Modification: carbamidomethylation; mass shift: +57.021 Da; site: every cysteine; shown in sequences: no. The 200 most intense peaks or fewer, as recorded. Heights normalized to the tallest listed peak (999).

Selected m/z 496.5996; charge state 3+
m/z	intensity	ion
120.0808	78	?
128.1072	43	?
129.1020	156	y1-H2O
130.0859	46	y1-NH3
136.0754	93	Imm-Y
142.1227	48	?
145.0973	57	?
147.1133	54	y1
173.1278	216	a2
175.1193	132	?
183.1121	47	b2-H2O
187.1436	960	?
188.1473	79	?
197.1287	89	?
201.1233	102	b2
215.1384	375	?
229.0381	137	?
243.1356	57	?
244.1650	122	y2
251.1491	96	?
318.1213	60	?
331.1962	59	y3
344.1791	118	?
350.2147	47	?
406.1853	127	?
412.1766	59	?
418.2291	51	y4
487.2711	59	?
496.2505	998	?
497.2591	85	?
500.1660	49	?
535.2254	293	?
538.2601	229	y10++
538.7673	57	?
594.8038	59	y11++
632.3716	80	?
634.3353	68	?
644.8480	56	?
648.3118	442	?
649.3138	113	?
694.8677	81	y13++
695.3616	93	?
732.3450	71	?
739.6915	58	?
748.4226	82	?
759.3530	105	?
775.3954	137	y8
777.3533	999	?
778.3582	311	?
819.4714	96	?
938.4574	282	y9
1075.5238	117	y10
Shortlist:
- VTVLHYSGNVSSPK 99%
Mods: none; Monoisotopic mass: 1486.7780 Da; Mass error: -0.7 ppm; Bond coverage: 10 of 13; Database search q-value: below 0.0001; Source protein: Ankyrin-3 (ANK3, Q12955); Measured neutral mass: 1486.777 Da
Likely co-fragmented peptide: TLEIEACR, 2+, precursor 496.25. Ions: y1 175.12, b2 215.14, b3 344.18, y3 406.19, y4 535.23, y5 648.31, y6 777.35

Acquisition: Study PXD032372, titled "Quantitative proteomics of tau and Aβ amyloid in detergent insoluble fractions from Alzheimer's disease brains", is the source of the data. Sample from Homo sapiens. Sample details: material: frontal cortex; clinical group: Alzheimer's disease. Digestion was done with trypsin. The peptide ions were fragmented by HCD; the mass spectrometer was Orbitrap Eclipse.